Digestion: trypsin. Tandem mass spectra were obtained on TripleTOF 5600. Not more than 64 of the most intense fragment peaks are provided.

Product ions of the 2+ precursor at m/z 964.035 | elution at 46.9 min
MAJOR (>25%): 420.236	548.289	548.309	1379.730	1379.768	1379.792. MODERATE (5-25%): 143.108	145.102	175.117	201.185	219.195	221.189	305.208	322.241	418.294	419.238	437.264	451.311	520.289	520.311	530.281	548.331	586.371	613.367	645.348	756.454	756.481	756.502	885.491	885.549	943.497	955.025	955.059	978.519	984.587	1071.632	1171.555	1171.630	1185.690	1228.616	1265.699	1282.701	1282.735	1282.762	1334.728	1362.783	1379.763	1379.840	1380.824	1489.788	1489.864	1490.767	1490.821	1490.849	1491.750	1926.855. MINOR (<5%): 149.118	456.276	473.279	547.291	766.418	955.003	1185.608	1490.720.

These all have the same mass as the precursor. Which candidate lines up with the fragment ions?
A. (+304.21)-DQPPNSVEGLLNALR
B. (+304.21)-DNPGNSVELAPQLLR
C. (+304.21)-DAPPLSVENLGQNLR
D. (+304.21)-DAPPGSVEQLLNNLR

A, namely (+304.21)-DQPPNSVEGLLNALR. A count of matched b and y ions gives 13 for A, 2 for B, 4 for C and 3 for D.

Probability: 99%
Explained peaks:
- 175.117: y_1
- 420.236: b_1
- 473.279: y_4
- 520.311: a_2
- 530.281: b_2-H2O
- 548.289: b_2
- 586.371: y_5
- 645.348: b_3
- 756.481: y_7
- 943.497: b_6
- 955.025: precursor-H2O++
- 984.587: y_9
- 1071.632: y_10
- 1228.616: b_9
- 1265.699: y_12-NH3
- 1282.701: y_12
- 1379.763: y_13
- 1489.788: y_14-H2O
- 1490.821: y_14-NH3